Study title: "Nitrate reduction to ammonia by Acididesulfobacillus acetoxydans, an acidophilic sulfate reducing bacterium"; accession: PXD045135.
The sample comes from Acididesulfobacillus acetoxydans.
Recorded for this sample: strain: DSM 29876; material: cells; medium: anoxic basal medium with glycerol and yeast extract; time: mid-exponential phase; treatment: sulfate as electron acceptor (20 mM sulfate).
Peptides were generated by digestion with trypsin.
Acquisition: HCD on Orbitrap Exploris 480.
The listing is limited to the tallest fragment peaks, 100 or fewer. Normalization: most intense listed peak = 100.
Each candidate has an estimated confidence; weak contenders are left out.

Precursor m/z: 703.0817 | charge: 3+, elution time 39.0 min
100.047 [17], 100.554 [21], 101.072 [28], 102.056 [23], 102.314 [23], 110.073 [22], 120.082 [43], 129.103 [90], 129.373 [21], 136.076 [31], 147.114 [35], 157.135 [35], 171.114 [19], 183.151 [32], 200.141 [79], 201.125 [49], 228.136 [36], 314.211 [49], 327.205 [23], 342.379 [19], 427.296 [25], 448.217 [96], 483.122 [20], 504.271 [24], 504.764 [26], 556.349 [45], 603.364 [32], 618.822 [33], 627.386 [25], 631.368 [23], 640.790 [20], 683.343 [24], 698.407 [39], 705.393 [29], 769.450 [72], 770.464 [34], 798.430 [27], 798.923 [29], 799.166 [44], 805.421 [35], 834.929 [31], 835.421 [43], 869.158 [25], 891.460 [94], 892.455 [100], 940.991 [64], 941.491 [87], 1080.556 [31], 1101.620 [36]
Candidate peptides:
#1 SLLLLSDNVAALQAAAPAVAAK 0.90
Formula: C94H163N25O29; Calculated mass: 2106.2049 Da; Mass error: +8.7 ppm; Bond coverage: 7 of 21; Protein match: CO dehydrogenase/acetyl-CoA synthase delta subunit, TIM barrel (DEACI_1303, A0A8S0VXF1); Residues: 154-175; Taxon: Acididesulfobacillus acetoxydans; Observed mass: 2106.223 Da; Order not fixed by the main ion series: S1-L2, L5-Q13, P17-A21
Assigned peaks: 101.072 = Q immonium, 129.103 = y1-H2O+, 147.114 = y1+, 200.141 = y2-H2O+, 201.125 = b2+, 314.211 = b3+, 427.296 = b4+, 556.349 = y6+, 627.386 = y7+, 769.450 = y9+